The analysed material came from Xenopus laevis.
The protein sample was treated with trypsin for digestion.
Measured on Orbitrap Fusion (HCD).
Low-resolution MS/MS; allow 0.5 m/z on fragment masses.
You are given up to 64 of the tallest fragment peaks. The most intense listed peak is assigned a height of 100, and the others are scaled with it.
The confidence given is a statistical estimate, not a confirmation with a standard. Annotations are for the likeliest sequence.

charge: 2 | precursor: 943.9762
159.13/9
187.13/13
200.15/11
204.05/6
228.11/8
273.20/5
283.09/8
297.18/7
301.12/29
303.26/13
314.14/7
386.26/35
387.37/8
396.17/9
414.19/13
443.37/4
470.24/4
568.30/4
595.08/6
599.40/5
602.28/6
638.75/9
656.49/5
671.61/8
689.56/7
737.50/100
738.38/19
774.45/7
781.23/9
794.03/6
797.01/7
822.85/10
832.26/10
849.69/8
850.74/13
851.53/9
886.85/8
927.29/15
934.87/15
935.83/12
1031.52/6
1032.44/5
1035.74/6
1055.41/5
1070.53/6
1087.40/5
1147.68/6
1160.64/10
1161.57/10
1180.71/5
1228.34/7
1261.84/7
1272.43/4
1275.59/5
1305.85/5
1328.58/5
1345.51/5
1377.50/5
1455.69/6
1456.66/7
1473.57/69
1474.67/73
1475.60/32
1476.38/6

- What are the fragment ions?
  159.13	a2
187.13	b2
273.20	a4
283.09	b4-H2O
301.12	b4
303.26	y2
386.26	a5
396.17	b5-H2O
414.19	b5
602.28	y5
638.75	y11(2+)
737.50	y13(2+)
774.45	y7
794.03	y14(2+)
822.85	y15(2+)
850.74	y16(2+)
934.87	parent-H2O(2+)
1031.52	y9
1032.44	y9+i
1160.64	y10
1275.59	y11
1456.66	y13-NH3
1473.57	y13
1474.67	y13+i

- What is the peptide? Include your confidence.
  SVGGIPTDEEQATGLERK - high, 99%

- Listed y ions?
  y2, y5, y7, y9, y10, y11, y13, y14, y15 and y16.

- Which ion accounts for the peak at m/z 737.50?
  The m/z 737.50 peak is y13(2+), meaning the last 13 residues (PTDEEQATGLERK), charge 2+.